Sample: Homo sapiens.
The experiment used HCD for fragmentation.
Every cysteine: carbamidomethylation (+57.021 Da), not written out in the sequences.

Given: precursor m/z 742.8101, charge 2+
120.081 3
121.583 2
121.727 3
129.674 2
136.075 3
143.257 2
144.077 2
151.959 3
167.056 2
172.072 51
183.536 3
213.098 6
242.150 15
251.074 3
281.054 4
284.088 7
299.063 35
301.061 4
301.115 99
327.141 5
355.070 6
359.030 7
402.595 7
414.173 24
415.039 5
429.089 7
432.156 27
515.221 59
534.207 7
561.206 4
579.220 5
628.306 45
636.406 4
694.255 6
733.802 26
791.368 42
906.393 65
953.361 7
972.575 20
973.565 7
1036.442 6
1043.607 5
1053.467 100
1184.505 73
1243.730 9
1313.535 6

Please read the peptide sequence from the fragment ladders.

Neutral precursor mass: 1483.606 Da, from m/z 742.8101 at charge 2+.

y ladder (C-terminus first), start = water + proton (19.018):
y2 213.098: +194.080 = a gap that could be G + H
y3 327.141: +114.043 = N
y4 414.173: +87.032 = S
y5 515.221: +101.048 = T
y6 628.306: +113.085 = L/I
y7 791.368: +163.062 = Y
y8 906.393: +115.025 = D
y9 1053.467: +147.074 = F
y10 1184.505: +131.038 = M
Whole peptide (MH+) minus the last y ion: 300.11 = a gap that could be H + Y, or N + W

b ladder, starting at 1.007 for a proton, read from the N-terminus:
b2 172.072: +171.065 = a gap that could be G + N
b3 301.115: +129.043 = E
b4 432.156: +131.041 = M
b5 579.220: +147.064 = F
b6 694.255: +115.035 = D

Combined: <171.065>EMFDYLTSN<194.080>. These steps give only the mass of each gap. L stands for leucine or isoleucine, which have the same mass.

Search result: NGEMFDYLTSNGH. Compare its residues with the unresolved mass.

- NG: calculated 171.064, observed 171.065
- GH: calculated 194.080, observed 194.080
Whole peptide: calculated 1483.604 Da, measured 1483.606.

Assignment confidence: 99%
Explained peaks:
ion	m/z
y(9)	1053.467
b(3)	301.115
y(10)	1184.505
y(8)	906.393
y(5)	515.221
b(2)	172.072
y(6)	628.306
y(7)	791.368
b(4)	432.156
p-18(2+)	733.802
y(4)	414.173
b(3)-17	284.088
y(9)-17	1036.442
b(6)	694.255
y(2)	213.098
y(3)	327.141
b(5)	579.220
imm Y	136.075
imm F	120.081
a(2)	144.077